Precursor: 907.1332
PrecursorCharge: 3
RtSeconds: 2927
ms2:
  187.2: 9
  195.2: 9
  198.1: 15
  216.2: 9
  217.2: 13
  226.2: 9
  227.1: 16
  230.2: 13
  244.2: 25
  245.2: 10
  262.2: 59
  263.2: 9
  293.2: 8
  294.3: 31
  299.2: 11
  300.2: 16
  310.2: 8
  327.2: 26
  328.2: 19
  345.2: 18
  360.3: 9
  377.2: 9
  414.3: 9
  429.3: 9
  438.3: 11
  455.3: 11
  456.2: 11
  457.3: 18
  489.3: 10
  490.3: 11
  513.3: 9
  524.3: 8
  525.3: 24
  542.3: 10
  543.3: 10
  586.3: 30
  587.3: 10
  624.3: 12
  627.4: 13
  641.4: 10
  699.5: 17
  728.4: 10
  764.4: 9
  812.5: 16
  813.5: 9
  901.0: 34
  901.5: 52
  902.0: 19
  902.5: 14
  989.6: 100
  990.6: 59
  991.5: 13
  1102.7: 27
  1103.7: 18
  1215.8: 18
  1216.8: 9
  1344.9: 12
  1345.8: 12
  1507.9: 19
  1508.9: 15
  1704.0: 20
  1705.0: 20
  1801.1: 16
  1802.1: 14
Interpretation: QDTQSVIFPPVYEILPQHHLDSR, probability 99%
Mods: none
Protein match: Hexamerin 110 (Hex110, A0A7M6UMR7)
Species: Apis mellifera
Order not shown by the fragments: Q1-D2, Q4-F8, P10-V11, P16-Q17, S22-R23
Peak labels:
- 216.2: a2
- 226.2: b2-H2O
- 227.1: b2-NH3
- 244.2: b2
- 262.2: y2
- 327.2: b3-H2O
- 345.2: b3
- 360.3: y3-NH3
- 377.2: y3
- 455.3: b4-H2O
- 456.2: b4-NH3
- 490.3: y4
- 542.3: b5-H2O
- 627.4: y5
- 641.4: b6-H2O
- 764.4: y6
- 901.0: y15++
- 989.6: y8
- 990.6: y8 13C
- 1102.7: y9
- 1103.7: y9 13C
- 1215.8: y10
- 1216.8: y10 13C
- 1344.9: y11
- 1345.8: y11 13C
- 1507.9: y12
- 1508.9: y12 13C
- 1704.0: y14
- 1705.0: y14 13C
- 1801.1: y15
- 1802.1: y15 13C

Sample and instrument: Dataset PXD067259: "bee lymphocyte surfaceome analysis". The sample was taken from Apis mellifera. Sample conditions: material: hemocytes; extract: cell-surface tryptic shaving peptides. Digested with trypsin. MS2 spectra: HCD, acquired on Orbitrap Exploris 240. Low-resolution MS/MS; allow 0.5 m/z on fragment masses.